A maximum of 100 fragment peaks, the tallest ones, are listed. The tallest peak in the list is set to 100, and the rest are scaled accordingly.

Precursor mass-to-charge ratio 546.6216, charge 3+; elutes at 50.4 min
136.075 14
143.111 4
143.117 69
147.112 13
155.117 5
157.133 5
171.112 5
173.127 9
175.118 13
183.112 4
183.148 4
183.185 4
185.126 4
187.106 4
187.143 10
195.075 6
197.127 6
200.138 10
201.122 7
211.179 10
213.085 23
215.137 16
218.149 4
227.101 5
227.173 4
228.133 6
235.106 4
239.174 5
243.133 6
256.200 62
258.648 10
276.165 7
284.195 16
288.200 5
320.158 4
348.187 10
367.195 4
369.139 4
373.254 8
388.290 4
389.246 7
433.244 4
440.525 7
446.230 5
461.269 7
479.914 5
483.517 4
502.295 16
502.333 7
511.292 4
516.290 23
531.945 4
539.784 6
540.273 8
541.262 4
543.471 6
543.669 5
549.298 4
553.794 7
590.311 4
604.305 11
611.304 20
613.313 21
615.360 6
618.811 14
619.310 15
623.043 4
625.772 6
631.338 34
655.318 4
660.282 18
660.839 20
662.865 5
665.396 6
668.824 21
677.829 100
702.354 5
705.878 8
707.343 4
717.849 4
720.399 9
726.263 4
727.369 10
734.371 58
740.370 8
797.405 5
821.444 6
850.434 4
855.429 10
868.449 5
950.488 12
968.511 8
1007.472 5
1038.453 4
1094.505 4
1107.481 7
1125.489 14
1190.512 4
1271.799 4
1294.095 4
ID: [+57.0215]-LLEEQLQHEISNK
Conf.: likely, 80%
Precursor neutral mass: 1636.843 Da
Assignments:
147.11  y1
348.19  y3
461.27  y4
590.31  y5
727.37  y6
855.43  y7
968.51  y8
613.31  y10^2
677.83  y11^2
734.37  y12^2
171.11  b1
284.20  b2
539.78  y9-H2O^2
540.27  y9-NH3^2
604.31  y10-H2O^2
668.82  y11-H2O^2
143.12  a1
256.20  a2
173.13  int(IS-CO)
183.11  int(IS-H2O)
201.12  int(IS)
215.14  int(LE-CO)
243.13  int(LE)

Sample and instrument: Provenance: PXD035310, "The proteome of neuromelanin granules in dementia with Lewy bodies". Sample from Homo sapiens. Digestion enzyme: trypsin. Acquired on Orbitrap Fusion Lumos with HCD.